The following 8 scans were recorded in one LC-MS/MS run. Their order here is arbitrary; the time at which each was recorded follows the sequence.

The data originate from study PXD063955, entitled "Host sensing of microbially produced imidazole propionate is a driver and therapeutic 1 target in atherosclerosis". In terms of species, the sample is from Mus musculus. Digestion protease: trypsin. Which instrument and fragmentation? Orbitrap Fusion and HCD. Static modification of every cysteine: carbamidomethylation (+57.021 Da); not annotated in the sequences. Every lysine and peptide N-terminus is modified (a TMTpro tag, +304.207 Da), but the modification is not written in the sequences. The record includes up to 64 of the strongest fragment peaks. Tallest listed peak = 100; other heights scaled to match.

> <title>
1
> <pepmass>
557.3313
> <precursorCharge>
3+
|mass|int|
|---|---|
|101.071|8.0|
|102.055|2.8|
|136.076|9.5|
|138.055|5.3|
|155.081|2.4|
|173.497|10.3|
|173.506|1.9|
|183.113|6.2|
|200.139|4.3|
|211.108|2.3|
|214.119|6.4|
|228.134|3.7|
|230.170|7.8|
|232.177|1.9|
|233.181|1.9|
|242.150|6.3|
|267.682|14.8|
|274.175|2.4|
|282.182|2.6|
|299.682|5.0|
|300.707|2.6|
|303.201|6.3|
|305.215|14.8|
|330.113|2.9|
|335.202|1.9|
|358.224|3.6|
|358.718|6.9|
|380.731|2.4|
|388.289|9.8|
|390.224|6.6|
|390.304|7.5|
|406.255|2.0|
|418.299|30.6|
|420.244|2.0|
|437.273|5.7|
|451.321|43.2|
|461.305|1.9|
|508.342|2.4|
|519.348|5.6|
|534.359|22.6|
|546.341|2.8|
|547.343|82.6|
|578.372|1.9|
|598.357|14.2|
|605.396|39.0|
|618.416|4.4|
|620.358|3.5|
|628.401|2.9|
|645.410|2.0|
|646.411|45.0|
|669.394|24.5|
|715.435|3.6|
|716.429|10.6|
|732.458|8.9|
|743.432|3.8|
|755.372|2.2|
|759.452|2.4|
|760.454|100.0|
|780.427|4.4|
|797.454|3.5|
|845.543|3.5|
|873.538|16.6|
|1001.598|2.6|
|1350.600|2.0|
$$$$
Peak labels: 451.32 [y1+]; 598.36 [y2+]; 299.68 [y2++]; 669.39 [y3+]; 335.20 [y3++]; 797.45 [y4+]; 418.30 [b1+]; 547.34 [b2+]; 646.41 [b3+]; 760.45 [b4+]; 873.54 [b5+]; 1001.60 [b6+]; 534.36 [y2-CH4SO+]; 267.68 [y2-CH4SO++]; 605.40 [y3-CH4SO+]; 303.20 [y3-CH4SO++]; 780.43 [y4-NH3+]; 628.40 [b3-H2O+]; 743.43 [b4-NH3+]; 390.30 [a1+]; 519.35 [a2+]; 618.42 [a3+]; 732.46 [a4+]; 845.54 [a5+]; 200.14 [int(NL-CO)]; 214.12 [int(VN)]; 228.13 [int(NL)]; 242.15 [int(LQ)]; 101.07 [imm Q]; 102.06 [imm E]; 305.22 [cleaved tag]
Suggested sequence: LEVNLQAM(ox)K
Confidence: 0.99
RT (min): 128.8

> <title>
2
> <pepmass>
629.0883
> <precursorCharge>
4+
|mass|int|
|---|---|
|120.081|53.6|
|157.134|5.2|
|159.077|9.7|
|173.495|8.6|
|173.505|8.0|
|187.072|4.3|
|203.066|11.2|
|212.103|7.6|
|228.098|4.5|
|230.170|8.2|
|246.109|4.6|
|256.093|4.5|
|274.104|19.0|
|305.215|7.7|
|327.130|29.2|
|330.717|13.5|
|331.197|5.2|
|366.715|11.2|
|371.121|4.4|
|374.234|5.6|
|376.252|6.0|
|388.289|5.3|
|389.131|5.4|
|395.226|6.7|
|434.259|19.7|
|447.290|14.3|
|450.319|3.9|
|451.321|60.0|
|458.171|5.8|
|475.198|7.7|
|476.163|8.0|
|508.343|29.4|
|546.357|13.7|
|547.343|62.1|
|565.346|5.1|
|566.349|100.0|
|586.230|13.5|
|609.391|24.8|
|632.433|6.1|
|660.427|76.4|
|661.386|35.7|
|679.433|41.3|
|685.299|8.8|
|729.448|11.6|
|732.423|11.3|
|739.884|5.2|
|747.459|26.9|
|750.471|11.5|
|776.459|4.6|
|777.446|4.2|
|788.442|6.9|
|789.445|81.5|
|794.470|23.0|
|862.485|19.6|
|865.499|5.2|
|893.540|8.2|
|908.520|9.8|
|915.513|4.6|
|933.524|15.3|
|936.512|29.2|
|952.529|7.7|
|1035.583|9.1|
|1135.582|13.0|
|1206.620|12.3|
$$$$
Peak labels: 451.32 [y1+]; 508.34 [y2+]; 609.39 [y3+]; 794.47 [y5+]; 893.54 [y6+]; 739.88 [y11++]; 376.25 [b1+]; 447.29 [b2+]; 546.36 [b3+]; 661.39 [b4+]; 732.42 [b5+]; 789.45 [b6+]; 936.51 [b7+]; 1035.58 [b8+]; 776.46 [y5-H2O+]; 777.45 [y5-NH3+]; 908.52 [a7+]; 327.13 [int(PND)]; 458.17 [int(PNDM)]; 586.23 [int(PNDMQ)]; 685.30 [int(PNDMQV)]; 120.08 [imm F]; 305.22 [cleaved tag]
Suggested sequence: AAVDAGFVPNDMQVGQTGK
Confidence: 0.99
RT (min): 174.9

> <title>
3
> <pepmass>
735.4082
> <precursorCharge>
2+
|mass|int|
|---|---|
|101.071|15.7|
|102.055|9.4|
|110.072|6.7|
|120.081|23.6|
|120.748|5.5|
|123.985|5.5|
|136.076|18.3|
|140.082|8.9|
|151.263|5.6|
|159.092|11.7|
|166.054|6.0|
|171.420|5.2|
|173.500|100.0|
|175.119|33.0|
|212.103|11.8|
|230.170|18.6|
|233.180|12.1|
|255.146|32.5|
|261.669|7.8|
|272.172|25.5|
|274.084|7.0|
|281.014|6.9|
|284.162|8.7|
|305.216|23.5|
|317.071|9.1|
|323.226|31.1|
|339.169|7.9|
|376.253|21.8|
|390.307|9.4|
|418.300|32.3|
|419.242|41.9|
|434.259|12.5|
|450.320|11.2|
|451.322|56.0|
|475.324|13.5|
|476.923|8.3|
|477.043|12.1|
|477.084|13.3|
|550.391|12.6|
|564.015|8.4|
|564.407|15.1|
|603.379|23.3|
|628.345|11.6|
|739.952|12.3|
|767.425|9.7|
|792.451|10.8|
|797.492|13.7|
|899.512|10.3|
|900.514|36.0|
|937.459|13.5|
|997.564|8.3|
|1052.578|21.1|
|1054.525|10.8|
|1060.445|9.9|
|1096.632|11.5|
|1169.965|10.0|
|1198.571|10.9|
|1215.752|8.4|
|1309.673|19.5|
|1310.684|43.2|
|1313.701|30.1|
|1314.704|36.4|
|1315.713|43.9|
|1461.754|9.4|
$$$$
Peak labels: 175.12 [y1+]; 272.17 [y2+]; 419.24 [y3+]; 418.30 [b1+]; 475.32 [b2+]; 603.38 [b3+]; 255.15 [y2-NH3+]; 390.31 [a1+]; 101.07 [imm Q]; 120.08 [imm F]; 305.22 [cleaved tag]
Suggested sequence: LGQVSFDFPR
Confidence: 0.98
RT (min): 198.7

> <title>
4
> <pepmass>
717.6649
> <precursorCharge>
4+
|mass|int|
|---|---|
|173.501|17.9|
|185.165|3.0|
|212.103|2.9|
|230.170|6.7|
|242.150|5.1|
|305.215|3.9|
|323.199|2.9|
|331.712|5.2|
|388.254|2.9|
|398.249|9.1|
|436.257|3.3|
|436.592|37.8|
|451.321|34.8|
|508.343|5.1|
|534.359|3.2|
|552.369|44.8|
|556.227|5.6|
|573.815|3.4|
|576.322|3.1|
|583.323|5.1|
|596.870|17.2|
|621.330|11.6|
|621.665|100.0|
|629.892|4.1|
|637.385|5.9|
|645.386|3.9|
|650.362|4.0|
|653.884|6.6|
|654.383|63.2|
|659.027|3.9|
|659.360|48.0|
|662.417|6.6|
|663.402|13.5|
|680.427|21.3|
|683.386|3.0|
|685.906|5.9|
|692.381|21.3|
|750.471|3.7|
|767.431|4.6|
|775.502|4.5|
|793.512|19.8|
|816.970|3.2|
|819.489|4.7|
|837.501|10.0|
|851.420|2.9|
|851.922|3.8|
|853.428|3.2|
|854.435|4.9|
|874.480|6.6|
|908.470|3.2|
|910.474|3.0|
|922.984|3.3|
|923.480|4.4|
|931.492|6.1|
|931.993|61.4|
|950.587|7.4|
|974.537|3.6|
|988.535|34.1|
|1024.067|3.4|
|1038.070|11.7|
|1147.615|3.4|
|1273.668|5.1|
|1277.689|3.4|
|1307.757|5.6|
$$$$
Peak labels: 451.32 [y1+]; 552.37 [y2+]; 680.43 [y3+]; 793.51 [y4+]; 596.87 [b5++]; 398.25 [b5+++]; 1307.76 [b6+]; 654.38 [b6++]; 436.59 [b6+++]; 767.43 [b8++]; 816.97 [b9++]; 874.48 [b10++]; 583.32 [b10+++]; 931.99 [b11++]; 621.67 [b11+++]; 988.54 [b12++]; 659.36 [b12+++]; 1038.07 [b13++]; 692.38 [b13+++]; 534.36 [y2-H2O+]; 662.42 [y3-H2O+]; 663.40 [y3-NH3+]; 331.71 [y3-H2O++]; 775.50 [y4-H2O+]; 388.25 [y4-H2O++]; 922.98 [b11-H2O++]; 923.48 [b11-NH3++]; 242.15 [int(LQ)]; 556.23 [int(PEVDD)]; 645.39 [int(PKD)]; 305.22 [cleaved tag]
Suggested sequence: SRPKDDPEVDDLVLQTK
Confidence: 0.99
RT (min): 115.7

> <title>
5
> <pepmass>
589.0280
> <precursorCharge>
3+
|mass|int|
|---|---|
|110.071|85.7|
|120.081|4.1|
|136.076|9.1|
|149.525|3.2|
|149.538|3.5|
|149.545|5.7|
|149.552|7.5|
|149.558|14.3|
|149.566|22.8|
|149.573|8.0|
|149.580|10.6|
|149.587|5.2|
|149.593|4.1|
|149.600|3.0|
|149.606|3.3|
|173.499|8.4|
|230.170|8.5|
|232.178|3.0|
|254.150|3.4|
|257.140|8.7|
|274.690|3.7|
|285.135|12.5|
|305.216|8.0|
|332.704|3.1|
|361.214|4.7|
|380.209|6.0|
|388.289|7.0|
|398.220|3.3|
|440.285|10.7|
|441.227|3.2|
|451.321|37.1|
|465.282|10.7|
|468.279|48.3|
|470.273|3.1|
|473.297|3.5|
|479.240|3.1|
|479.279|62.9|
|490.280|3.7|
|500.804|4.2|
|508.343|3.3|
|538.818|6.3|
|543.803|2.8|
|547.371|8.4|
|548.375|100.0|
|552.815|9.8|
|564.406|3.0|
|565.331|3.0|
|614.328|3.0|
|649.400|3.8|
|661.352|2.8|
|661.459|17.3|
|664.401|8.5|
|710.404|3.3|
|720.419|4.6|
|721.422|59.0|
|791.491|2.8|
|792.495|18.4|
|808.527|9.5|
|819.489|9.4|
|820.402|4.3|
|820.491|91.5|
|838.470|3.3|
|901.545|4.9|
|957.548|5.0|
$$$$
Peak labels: 451.32 [y1+]; 548.38 [y2+]; 274.69 [y2++]; 661.46 [y3+]; 808.53 [y4+]; 473.30 [y5++]; 649.40 [y9++]; 468.28 [b1+]; 565.33 [b2+]; 664.40 [b3+]; 721.42 [b4+]; 820.49 [b5+]; 957.55 [b6+]; 479.28 [b6++]; 552.82 [b7++]; 470.27 [b6-H2O++]; 543.80 [b7-H2O++]; 440.29 [a1+]; 792.50 [a5+]; 254.15 [int(PVG)]; 257.14 [int(HF-CO)]; 285.14 [int(HF)]; 398.22 [int(HFL)]; 441.23 [int(GVHF)]; 490.28 [int(PVGVH)]; 110.07 [imm H]; 120.08 [imm F]; 136.08 [imm Y]; 305.22 [cleaved tag]
Suggested sequence: YPVGVHFLPK
Confidence: 0.99
RT (min): 143.2

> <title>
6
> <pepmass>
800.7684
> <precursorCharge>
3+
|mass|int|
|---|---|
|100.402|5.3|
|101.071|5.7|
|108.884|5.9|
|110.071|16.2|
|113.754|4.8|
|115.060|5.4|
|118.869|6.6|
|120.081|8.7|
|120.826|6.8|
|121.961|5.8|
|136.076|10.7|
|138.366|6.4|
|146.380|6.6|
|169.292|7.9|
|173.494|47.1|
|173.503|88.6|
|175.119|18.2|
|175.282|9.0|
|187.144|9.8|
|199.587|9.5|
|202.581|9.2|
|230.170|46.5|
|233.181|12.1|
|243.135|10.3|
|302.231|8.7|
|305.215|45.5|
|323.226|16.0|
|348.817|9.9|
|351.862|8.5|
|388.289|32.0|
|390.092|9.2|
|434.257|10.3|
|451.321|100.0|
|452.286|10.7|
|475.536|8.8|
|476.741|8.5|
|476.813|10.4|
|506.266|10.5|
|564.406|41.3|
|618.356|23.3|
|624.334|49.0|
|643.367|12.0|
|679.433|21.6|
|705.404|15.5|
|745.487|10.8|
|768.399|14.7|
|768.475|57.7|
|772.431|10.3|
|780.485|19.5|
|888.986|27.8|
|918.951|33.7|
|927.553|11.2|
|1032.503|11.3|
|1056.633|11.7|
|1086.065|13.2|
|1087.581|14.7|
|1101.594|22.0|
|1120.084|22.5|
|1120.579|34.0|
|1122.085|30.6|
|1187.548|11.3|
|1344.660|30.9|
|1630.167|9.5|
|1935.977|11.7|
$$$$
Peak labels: 451.32 [y1+]; 564.41 [y2+]; 679.43 [y3+]; 780.49 [y4+]; 927.55 [y5+]; 1087.58 [y6+]; 1344.66 [y8+]; 888.99 [y9++]; 452.29 [b1+]; 624.33 [b3+]; 1056.63 [b4+]; 918.95 [b10++]; 120.08 [imm F]; 305.22 [cleaved tag]
Suggested sequence: FGDKPCCFTDLK
Confidence: 0.99
RT (min): 150.2

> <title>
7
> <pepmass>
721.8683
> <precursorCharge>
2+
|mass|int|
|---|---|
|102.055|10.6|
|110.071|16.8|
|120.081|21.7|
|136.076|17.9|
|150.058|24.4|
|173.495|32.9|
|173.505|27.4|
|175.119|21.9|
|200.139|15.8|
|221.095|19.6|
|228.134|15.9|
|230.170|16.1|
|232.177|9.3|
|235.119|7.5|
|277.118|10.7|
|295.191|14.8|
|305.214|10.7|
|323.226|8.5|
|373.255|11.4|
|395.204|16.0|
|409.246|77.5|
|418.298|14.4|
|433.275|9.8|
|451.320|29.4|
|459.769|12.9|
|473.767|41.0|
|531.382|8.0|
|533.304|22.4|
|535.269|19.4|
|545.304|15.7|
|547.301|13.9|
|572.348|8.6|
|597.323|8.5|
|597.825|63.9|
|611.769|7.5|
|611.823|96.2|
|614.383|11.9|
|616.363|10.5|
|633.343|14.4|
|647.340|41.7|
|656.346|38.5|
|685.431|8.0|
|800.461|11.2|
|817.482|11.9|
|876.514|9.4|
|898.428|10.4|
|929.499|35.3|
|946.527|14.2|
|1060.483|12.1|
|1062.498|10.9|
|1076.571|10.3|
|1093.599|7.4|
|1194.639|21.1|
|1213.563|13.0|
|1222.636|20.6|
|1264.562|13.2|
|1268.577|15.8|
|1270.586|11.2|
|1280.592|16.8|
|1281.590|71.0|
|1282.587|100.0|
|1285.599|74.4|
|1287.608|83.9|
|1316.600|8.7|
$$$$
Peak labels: 150.06 [y1+]; 221.10 [y2+]; 433.28 [b1+]; 817.48 [b4+]; 409.25 [b4++]; 946.53 [b5+]; 473.77 [b5++]; 1093.60 [b6+]; 547.30 [b6++]; 1222.64 [b7+]; 611.82 [b7++]; 647.34 [b8++]; 572.35 [b2-NH3+]; 685.43 [b3-NH3+]; 800.46 [b4-NH3+]; 929.50 [b5-NH3+]; 1076.57 [b6-NH3+]; 1194.64 [a7+]; 102.06 [imm E]; 120.08 [imm F]; 305.21 [cleaved tag]
Suggested sequence: QRIDEFEAM
Confidence: 0.99
RT (min): 108.7

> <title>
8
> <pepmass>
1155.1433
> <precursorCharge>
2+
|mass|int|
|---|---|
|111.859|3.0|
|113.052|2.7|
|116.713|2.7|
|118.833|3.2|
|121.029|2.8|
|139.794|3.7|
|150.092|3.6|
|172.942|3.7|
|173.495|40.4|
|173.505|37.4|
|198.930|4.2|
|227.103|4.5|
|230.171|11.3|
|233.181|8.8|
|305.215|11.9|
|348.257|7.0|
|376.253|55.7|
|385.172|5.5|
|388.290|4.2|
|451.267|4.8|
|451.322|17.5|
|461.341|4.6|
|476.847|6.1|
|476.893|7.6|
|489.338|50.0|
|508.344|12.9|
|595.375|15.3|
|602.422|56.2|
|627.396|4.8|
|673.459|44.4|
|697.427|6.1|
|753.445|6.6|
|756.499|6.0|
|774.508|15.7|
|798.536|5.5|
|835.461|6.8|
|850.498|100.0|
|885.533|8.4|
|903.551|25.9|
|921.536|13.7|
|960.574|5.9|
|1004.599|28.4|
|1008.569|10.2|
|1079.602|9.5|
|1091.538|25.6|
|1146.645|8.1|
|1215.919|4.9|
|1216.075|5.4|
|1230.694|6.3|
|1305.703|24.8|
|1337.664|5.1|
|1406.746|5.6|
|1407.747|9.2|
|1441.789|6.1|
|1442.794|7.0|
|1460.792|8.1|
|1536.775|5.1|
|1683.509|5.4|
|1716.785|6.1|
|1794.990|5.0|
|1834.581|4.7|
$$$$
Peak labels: 451.32 [y1+]; 508.34 [y2+]; 595.38 [y3+]; 753.45 [y5+]; 850.50 [y6+]; 921.54 [y7+]; 1008.57 [y8+]; 1079.60 [y9+]; 1305.70 [y11+]; 1406.75 [y12+]; 376.25 [b1+]; 489.34 [b2+]; 602.42 [b3+]; 673.46 [b4+]; 774.51 [b5+]; 903.55 [b6+]; 1004.60 [b7+]; 1230.69 [b9+]; 756.50 [b5-H2O+]; 885.53 [b6-H2O+]; 1441.79 [b12-H2O+]; 348.26 [a1+]; 461.34 [a2+]; 1146.65 [precursor-NH3++]; 227.10 [int(PE)]; 385.17 [int(PEAS)]; 305.22 [cleaved tag]; 1407.75 [y12+ isotope]; 1442.79 [b12-H2O+ isotope]
Suggested sequence: ALLATETPEASAPGTSGK
Confidence: 0.99
RT (min): 132.4